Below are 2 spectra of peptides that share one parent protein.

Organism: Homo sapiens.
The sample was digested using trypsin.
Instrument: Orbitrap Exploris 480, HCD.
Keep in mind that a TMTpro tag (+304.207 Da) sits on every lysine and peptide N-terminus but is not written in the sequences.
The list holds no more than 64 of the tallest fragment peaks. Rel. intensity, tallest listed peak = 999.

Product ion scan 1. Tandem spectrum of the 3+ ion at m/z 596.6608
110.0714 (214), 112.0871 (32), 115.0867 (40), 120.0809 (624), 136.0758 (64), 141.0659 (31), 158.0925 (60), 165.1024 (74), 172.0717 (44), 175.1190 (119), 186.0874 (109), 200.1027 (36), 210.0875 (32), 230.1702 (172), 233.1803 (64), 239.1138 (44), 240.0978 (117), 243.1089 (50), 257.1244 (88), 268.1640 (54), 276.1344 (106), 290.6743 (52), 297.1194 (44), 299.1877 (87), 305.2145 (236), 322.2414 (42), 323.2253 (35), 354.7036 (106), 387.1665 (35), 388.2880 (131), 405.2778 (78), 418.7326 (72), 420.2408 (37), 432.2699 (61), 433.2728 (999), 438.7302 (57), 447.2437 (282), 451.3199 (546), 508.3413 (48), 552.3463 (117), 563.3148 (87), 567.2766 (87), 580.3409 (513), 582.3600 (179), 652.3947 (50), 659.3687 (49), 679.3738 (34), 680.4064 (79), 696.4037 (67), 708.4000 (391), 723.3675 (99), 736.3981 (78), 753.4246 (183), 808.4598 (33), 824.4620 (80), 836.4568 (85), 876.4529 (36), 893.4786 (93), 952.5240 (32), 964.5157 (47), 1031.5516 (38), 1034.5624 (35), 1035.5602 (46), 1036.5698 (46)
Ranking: {"QFQQGAAGNMK": "99%"}
Peak labels:
ion	m/z
immonium F	120.0809
internal QG-CO	158.0925
internal GN	172.0717
internal QG	186.0874
internal GAA	200.1027
internal AGN	243.1089
internal QQ	257.1244
internal FQ	276.1344
whole tag	305.2145
a1	405.2778
b1	433.2728
y1	451.3199
a2	552.3463
b2-NH3	563.3148
b2	580.3409
y2	582.3600
y3-NH3	679.3738
a3	680.4064
y3	696.4037
b3	708.4000
y4-NH3	736.3981
y4	753.4246
a4	808.4598
y5	824.4620
b4	836.4568
b5-NH3	876.4529
b5	893.4786
y7	952.5240
b6	964.5157
b7	1035.5602
b7 13C	1036.5698

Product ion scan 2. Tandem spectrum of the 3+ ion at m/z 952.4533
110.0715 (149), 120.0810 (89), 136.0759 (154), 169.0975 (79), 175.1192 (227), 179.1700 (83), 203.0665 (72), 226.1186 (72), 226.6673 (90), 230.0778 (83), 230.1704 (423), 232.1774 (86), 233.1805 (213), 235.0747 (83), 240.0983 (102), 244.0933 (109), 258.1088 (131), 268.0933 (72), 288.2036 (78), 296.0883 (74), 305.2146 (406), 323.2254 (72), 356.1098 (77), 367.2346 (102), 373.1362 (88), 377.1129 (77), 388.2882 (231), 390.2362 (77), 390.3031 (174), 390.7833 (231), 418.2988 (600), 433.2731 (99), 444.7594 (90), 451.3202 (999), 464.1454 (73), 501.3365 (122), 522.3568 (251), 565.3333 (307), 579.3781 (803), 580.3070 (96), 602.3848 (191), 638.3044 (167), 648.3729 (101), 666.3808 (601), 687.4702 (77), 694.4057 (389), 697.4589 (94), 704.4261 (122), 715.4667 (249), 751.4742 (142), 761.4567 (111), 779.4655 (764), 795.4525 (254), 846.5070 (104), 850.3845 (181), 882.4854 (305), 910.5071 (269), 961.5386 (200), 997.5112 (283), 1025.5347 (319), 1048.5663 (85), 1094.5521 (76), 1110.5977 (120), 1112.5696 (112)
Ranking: {"LM[+15.9949]TIMDSM[+15.9949]NDQELDSTDGAK": "99%"}
Peak labels:
ion	m/z
internal DS	203.0665
internal ND	230.0778
internal SM[+15.9949]	235.0747
internal QE-H2O	240.0983
internal DQ	244.0933
internal QE	258.1088
whole tag	305.2146
internal DQE	373.1362
internal M[+15.9949]ND	377.1129
a1	390.3031
b1	418.2988
y1	451.3202
internal DSM[+15.9949]N	464.1454
b2-CH4SO	501.3365
y2	522.3568
b2	565.3333
y3	579.3781
b3-CH4SO	602.3848
b3-H2O	648.3729
b3	666.3808
y4	694.4057
b4-CH4SO	715.4667
a4	751.4742
b4-H2O	761.4567
b4	779.4655
y5	795.4525
b5-CH4SO	846.5070
y6	882.4854
b5	910.5071
b6-CH4SO	961.5386
y7	997.5112
b6	1025.5347
b7-CH4SO	1048.5663
b7-H2O	1094.5521
y8	1110.5977
b7	1112.5696

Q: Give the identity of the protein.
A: Signal recognition particle subunit SRP54 (SRP54, P61011).

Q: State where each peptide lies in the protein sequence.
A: LMTIMDSMNDQELDSTDGAK (375-394), QFQQGAAGNMK (486-496).

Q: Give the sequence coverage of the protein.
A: Covered residues: 31/504 (6%).